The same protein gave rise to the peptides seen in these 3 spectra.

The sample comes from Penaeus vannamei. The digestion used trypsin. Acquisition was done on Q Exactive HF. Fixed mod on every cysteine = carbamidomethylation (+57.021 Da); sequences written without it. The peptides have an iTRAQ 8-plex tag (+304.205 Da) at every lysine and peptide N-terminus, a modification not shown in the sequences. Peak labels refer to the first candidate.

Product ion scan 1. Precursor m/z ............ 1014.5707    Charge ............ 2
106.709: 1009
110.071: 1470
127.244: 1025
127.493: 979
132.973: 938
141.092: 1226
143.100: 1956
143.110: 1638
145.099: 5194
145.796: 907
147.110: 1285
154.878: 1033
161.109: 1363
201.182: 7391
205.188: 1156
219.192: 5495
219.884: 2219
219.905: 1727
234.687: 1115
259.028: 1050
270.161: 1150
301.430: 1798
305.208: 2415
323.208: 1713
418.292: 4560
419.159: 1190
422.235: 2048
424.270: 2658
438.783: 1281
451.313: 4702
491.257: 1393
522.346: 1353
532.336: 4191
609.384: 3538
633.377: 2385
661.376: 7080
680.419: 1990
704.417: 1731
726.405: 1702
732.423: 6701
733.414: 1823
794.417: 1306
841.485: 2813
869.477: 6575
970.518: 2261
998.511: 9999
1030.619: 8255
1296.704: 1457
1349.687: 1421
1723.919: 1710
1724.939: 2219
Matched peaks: 998.511: b6; 1030.619: y8; 661.376: b3; 732.423: b4; 869.477: b5; 451.313: y1; 418.292: b1; 532.336: b2; 609.384: y3; 305.208: whole tag; 633.377: a3; 970.518: a6; 422.235: internal-PGPVA; 680.419: y4; 704.417: a4; 110.071: imm H; 1296.704: y10; 522.346: y2
ID: LNEAHEPGPVASAK
Certainty: near certain

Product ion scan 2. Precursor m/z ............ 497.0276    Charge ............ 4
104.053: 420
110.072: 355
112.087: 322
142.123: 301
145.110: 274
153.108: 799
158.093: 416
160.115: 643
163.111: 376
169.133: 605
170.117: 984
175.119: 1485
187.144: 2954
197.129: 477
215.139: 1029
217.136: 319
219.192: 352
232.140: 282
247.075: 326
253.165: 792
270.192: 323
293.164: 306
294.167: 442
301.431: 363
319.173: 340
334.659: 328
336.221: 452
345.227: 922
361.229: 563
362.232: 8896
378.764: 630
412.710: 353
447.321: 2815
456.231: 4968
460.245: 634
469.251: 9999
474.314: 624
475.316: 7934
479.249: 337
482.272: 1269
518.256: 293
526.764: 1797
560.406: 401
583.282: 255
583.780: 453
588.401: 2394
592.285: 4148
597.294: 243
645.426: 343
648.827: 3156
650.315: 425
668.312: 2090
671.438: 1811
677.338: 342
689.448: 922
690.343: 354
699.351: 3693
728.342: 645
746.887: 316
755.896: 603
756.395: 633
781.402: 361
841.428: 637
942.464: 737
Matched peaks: 469.251: y8(2+); 362.232: b1; 475.316: b2; 456.231: y4; 592.285: y10(2+); 699.351: y12(2+); 648.827: y11(2+); 187.144: internal-LT-CO; 447.321: a2; 588.401: b3; 668.312: y6; 671.438: b4-H2O; 526.764: y9(2+); 175.119: y1; 482.272: internal-DLRP; 215.139: internal-LT; 689.448: b4; 460.245: y8-H2O(2+); 756.395: y13(2+) 13C; 755.896: y13(2+); 197.129: internal-LT-H2O; 104.053: imm M; 158.093: y1-NH3; 560.406: a3; 110.072: imm H; 690.343: y12-H2O(2+); 412.710: y7(2+); 319.173: y3; 334.659: y6(2+); 247.075: internal-MD; 270.192: internal-LR; 112.087: imm R-NH3; 746.887: y13-H2O(2+); 518.256: y9-NH3(2+); 232.140: y2; 583.282: y10-H2O(2+)
ID: GILTIMDLRPDHSGR
Certainty: near certain

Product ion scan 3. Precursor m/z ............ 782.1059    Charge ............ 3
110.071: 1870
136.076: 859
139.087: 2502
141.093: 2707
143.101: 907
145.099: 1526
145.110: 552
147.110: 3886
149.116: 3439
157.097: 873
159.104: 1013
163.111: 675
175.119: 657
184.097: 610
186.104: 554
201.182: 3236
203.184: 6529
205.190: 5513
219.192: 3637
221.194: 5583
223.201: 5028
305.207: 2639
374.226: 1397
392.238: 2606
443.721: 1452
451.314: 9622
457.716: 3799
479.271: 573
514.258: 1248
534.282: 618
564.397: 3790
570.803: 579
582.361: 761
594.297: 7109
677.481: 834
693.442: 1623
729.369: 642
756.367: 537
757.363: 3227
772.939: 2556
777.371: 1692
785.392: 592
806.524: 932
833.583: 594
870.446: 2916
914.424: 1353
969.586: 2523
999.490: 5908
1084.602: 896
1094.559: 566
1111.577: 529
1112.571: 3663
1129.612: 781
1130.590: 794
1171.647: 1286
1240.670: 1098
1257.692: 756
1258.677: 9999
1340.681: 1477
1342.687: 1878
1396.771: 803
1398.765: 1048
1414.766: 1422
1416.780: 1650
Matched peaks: 451.314: y1; 457.716: b5(2+); 564.397: y2; 110.071: imm H; 777.371: b4; 914.424: b5; 514.258: b6(2+); 677.481: y3; 534.282: b2; 833.583: y5; 570.803: b7(2+); 756.367: b10(2+)
ID: NDENHIIQQDGVLIK
Certainty: near certain
Looks chimeric with: SSDYLEIK (2+, m/z 781.94): 693.442: y3; 757.363: b4; 806.524: y4; 870.446: b5; 969.586: y5; 999.490: b6; 1112.571: b7; 1171.647: y7

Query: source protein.
Fasciclin-2 (C7M84_001105, A0A3R7QIP8).

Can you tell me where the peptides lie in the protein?
NDENHIIQQDGVLIK (163-177), GILTIMDLRPDHSGR (266-280), LNEAHEPGPVASAK (496-509).

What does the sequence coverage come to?
5% of the protein: 44 of 849 residues.